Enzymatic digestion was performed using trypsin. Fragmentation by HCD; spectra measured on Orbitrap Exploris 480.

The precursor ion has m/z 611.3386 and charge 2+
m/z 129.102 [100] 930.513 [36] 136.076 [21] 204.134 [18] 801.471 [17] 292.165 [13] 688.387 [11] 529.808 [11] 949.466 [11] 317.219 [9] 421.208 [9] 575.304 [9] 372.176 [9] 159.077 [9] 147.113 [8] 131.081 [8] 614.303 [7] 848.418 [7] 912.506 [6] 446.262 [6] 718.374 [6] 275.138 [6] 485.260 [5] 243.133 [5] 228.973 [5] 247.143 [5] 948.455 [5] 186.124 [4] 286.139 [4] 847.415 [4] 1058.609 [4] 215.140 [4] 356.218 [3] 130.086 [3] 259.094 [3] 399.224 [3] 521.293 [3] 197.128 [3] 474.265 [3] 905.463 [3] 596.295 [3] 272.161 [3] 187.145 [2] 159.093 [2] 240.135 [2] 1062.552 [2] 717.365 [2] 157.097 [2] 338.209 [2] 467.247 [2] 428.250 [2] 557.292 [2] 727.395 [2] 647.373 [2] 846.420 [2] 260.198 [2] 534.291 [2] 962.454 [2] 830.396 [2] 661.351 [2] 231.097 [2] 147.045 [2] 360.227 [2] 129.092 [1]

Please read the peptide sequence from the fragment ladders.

With a charge of 2+, the precursor at m/z 611.3386 amounts to 1220.663 Da as a neutral molecule.

The y series is read from the C-terminus and starts from water plus a proton (19.018):
y1 147.113: +128.095 = K
y2 204.134: +57.021 = G
y3 317.219: +113.085 = L/I
y4 446.262: +129.043 = E
y5 575.304: +129.042 = E
y6 688.387: +113.083 = L/I
y7 801.471: +113.084 = L/I
y8 930.513: +129.042 = E
y9 1058.609: +128.096 = K
Last y ion to MH+: 163.06 = Y

b ladder, starting at 1.007 for a proton, read from the N-terminus:
b2 292.165: +291.158 = perhaps K + Y (order unknown)
b3 421.208: +129.043 = E
b4 534.291: +113.083 = L/I
b5 647.373: +113.082 = L/I
b7 905.463: +258.090 = a gap consistent with E + E
Remainder from the last b ion to MH+ minus water: 298.20 = a stretch that the mass alone does not identify

Peptide match YKELLEEIGK; calc. mass 1220.665 Da. The mass differences alone cannot distinguish L from I.

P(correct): 99%
Marked peaks:
129.102	y1-H2O
130.086	y1-NH3
136.076	Imm-Y
147.113	y1
186.124	y2-H2O
204.134	y2
215.140	int(EL-CO)
231.097	int(EE-CO)
243.133	int(EL)
259.094	int(EE)
275.138	b2-NH3
292.165	b2
317.219	y3
338.209	int(ELL-H2O)
356.218	int(ELL)
372.176	int(LEE)
421.208	b3
428.250	y4-H2O
446.262	y4
485.260	int(ELLE)
521.293	y9-NH3++
529.808	y9++
534.291	b4
557.292	y5-H2O
575.304	y5
647.373	b5
688.387	y6
801.471	y7
905.463	b7
912.506	y8-H2O
930.513	y8
1058.609	y9